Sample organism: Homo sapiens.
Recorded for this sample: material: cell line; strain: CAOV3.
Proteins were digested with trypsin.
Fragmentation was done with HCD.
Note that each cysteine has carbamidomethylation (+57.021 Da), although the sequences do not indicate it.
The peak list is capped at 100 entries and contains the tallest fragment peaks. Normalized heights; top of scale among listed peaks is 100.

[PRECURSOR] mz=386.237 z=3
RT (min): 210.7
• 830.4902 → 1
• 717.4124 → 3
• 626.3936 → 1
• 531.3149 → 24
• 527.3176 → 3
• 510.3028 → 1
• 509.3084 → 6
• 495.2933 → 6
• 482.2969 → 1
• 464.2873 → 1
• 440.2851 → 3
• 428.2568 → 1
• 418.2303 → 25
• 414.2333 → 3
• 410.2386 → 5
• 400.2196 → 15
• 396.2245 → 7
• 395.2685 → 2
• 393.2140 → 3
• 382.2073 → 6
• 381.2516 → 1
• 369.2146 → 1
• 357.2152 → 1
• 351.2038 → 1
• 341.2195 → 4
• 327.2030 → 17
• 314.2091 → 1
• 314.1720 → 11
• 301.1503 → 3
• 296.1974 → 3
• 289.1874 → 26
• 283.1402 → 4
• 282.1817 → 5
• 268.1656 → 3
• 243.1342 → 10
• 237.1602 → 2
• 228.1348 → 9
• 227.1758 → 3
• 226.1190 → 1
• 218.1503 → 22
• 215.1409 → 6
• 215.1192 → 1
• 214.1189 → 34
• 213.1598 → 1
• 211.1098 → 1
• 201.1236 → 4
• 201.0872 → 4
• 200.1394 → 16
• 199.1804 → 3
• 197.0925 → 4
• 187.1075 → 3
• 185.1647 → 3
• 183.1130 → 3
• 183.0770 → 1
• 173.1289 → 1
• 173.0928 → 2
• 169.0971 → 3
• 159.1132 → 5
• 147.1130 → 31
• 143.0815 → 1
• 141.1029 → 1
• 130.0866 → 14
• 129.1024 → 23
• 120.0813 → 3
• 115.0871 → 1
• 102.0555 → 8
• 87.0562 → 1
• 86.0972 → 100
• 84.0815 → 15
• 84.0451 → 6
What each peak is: 147.1130 = y1, 218.1503 = y2, 289.1874 = y3, 418.2303 = y4, 531.3149 = y5, 717.4124 = y7, 214.1189 = b2, 327.2030 = b3, 440.2851 = b4, 527.3176 = b5, 626.3936 = b6, 129.1024 = y1-H2O, 130.0866 = y1-NH3, 200.1394 = y2-H2O, 201.1236 = y2-NH3, 400.2196 = y4-H2O, 197.0925 = b2-NH3, 509.3084 = b5-H2O, 115.0871 = int(AA-CO), 143.0815 = int(AA), 159.1132 = int(SV-CO), 169.0971 = int(SV-H2O), 173.0928 = int(EA-CO), 183.0770 = int(EA-H2O), 185.1647 = int(VL-CO), 187.1075 = int(SV), 199.1804 = int(LL-CO), 201.0872 = int(EA), 213.1598 = int(VL), 215.1409 = int(LE-CO), 227.1758 = int(LL), 228.1348 = int(NL), 243.1342 = int(LE), 296.1974 = int(LLS-H2O), 314.1720 = int(LEA), 314.2091 = int(LLS), 341.2195 = int(NLL), 84.0451 = imm(E-H2O), 84.0815 = imm(K-NH3), 86.0972 = imm(L/I), 87.0562 = imm(N), 102.0555 = imm(E)
Match: VNLLSVLEAAK
ID confidence: almost certain
PTMs: none | Calculated monoisotopic mass: 1155.6863 Da | Matched intensity: 87% | Cleavages seen: 9 of 10 | Species: Homo sapiens